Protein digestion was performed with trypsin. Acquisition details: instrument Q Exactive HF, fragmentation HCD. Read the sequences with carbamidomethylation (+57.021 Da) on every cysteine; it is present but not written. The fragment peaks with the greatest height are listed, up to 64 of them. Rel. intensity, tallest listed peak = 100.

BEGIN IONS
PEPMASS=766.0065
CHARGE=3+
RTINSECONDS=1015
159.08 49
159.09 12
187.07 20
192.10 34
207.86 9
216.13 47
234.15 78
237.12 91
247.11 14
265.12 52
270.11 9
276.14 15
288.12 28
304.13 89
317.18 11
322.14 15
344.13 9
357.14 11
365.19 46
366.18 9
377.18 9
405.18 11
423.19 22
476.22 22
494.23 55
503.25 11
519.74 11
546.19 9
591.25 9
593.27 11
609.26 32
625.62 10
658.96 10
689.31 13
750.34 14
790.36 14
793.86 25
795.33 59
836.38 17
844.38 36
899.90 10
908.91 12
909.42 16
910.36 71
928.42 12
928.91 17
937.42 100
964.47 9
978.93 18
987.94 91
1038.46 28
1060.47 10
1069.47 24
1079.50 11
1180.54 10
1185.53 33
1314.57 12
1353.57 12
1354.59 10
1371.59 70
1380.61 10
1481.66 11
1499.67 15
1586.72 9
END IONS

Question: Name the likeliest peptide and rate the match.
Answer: {"GTYTGETSKGEFKDWDEMSK": "firm, 99%"}

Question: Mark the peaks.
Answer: 159.08 (b2); 159.09 (W immonium); 187.07 (int GE); 216.13 (y2-H2O); 234.15 (y2); 237.12 (int TY-CO); 247.11 (int TY-H2O); 265.12 (int TY); 270.11 (int TGE-H2O); 288.12 (int TGE); 304.13 (b3-H2O); 317.18 (int TSK); 322.14 (b3); 365.19 (y3); 405.18 (b4-H2O); 423.19 (b4); 476.22 (y4-H2O); 494.23 (y4); 519.74 (y8 2+); 593.27 (y9 2+); 609.26 (b6); 658.96 (y17 3+); 750.34 (y12 2+); 793.86 (y13 2+); 795.33 (y6); 844.38 (b15 2+); 899.90 (y15-H2O 2+); 908.91 (y15 2+); 909.42 (y15 2+ 13C); 910.36 (y7); 928.42 (y16-H2O 2+); 928.91 (y16-NH3 2+); 937.42 (y16 2+); 987.94 (y17 2+); 1038.46 (y8); 1060.47 (y18-H2O 2+); 1069.47 (y18 2+); 1185.53 (y9); 1314.57 (y10); 1353.57 (y11-H2O); 1371.59 (y11); 1481.66 (y12-H2O); 1586.72 (y13)